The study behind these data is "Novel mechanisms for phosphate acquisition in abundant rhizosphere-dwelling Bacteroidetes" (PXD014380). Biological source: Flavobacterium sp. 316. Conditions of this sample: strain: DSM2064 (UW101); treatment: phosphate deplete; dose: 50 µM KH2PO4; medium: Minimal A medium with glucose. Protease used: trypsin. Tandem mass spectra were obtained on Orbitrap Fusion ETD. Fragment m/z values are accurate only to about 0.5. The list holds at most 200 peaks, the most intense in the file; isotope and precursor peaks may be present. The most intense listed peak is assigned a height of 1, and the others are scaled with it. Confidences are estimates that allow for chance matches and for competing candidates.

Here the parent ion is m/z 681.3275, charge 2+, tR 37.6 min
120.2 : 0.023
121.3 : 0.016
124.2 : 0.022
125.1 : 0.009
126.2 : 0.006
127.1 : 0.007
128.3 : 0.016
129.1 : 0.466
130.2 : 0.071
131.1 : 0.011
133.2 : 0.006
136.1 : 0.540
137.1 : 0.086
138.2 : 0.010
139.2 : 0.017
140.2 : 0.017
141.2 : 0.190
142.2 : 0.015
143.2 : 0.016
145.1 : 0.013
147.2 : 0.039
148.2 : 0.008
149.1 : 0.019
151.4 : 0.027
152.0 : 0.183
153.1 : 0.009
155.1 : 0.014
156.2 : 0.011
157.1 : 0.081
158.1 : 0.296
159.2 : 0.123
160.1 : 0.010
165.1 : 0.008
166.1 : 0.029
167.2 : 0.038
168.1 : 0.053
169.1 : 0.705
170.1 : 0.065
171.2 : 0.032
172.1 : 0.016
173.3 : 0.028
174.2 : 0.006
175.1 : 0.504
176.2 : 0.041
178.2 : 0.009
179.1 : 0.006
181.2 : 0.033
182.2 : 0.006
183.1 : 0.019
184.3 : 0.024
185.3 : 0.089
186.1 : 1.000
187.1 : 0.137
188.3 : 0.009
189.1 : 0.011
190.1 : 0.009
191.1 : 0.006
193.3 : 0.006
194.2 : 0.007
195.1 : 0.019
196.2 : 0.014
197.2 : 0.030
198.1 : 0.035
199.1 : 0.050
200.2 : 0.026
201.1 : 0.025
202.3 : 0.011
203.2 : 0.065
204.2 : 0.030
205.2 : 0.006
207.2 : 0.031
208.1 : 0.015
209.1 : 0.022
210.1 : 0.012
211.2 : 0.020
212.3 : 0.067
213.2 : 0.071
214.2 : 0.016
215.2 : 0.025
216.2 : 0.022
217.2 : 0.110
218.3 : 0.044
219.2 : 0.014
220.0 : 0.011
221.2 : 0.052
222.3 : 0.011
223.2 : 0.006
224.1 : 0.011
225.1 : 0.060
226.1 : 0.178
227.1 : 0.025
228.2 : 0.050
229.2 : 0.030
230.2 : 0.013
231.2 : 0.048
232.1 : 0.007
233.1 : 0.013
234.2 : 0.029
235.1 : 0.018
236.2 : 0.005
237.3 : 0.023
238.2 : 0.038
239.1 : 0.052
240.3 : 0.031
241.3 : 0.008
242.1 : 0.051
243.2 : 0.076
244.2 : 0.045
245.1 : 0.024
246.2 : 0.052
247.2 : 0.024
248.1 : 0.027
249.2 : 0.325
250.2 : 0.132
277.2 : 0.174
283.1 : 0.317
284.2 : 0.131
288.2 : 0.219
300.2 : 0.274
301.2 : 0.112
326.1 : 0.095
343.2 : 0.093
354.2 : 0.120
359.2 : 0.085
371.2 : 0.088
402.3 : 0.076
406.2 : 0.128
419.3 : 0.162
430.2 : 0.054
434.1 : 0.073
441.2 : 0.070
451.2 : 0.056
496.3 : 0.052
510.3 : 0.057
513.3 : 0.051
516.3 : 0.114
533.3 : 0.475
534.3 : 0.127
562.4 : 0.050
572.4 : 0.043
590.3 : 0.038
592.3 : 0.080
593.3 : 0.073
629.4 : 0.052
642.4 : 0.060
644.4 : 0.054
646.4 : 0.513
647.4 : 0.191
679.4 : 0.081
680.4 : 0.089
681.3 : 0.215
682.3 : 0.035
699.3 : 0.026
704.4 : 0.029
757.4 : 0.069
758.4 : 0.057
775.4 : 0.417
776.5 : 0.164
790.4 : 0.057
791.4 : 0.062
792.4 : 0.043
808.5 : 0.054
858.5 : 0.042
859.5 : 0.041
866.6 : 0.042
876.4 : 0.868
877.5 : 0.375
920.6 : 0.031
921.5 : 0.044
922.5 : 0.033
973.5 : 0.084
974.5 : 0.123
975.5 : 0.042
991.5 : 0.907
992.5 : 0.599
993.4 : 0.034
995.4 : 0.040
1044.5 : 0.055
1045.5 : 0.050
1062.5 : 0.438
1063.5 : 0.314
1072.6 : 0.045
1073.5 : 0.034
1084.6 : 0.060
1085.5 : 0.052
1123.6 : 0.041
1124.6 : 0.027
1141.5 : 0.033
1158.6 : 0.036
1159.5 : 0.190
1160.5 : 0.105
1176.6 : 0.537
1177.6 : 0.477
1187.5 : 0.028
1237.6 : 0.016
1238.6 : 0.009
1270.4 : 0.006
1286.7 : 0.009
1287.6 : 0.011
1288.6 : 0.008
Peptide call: GQNADTEINMIR (confident, 99%)
Monoisotopic mass: 1360.6405 Da
Intensity explained: 58%
Annotated peaks: 186.1 is b2, 991.5 is y8, 876.4 is y7, 169.1 is b2-NH3, 992.5 is y8 13C, 1176.6 is y10, 646.4 is y5, 175.1 is y1, 1177.6 is y10 13C, 533.3 is y4, 1062.5 is y9, 775.4 is y6, 877.5 is y7 13C, 283.1 is b3-NH3, 1063.5 is y9 13C, 158.1 is a2 or y1-NH3, 300.2 is b3, 288.2 is y2, 647.4 is y5 13C, 1159.5 is y10-NH3 or a11, 776.5 is y6 13C, 419.3 is y3, 534.3 is y4 13C, 974.5 is y8-NH3, 354.2 is b4-NH3, 516.3 is y4-NH3, 343.2 is a4, 371.2 is b4, 973.5 is y8-H2O, 157.1 is y1-H2O, 402.3 is y3-NH3, 757.4 is y6-H2O, 1044.5 is y9-H2O, 168.1 is b2-H2O, 858.5 is y7-H2O, 975.5 is y8-NH3 13C, 1158.6 is y10-H2O, 1187.5 is b11, 699.3 is b7-NH3